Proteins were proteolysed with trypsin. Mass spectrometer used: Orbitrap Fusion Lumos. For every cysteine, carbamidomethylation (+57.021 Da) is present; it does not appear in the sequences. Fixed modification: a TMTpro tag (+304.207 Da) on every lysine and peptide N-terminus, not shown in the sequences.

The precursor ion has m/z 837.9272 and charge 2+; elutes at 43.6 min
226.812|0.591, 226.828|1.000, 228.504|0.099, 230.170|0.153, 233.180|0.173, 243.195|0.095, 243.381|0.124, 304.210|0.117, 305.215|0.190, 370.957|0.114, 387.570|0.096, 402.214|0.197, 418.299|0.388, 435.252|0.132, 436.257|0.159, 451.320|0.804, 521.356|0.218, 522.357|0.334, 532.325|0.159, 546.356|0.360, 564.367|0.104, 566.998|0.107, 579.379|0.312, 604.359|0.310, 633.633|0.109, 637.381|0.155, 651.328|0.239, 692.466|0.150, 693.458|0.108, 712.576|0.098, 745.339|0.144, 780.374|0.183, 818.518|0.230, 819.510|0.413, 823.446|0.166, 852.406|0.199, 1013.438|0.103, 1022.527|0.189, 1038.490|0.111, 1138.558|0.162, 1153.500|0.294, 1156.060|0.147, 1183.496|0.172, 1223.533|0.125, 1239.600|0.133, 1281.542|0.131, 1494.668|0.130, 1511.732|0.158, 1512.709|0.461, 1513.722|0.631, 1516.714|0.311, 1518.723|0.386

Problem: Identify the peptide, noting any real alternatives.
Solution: MTDEAGEDAK, 99%

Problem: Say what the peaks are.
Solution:
mz,ion
451.320,y1
522.357,y2
637.381,y3
823.446,y5
1138.558,y8
1239.600,y9
436.257,b1
852.406,b5
1153.500,b8
305.215,intact tag

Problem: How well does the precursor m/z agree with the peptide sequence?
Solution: The expected m/z is 837.9286, making the error -1.7 ppm.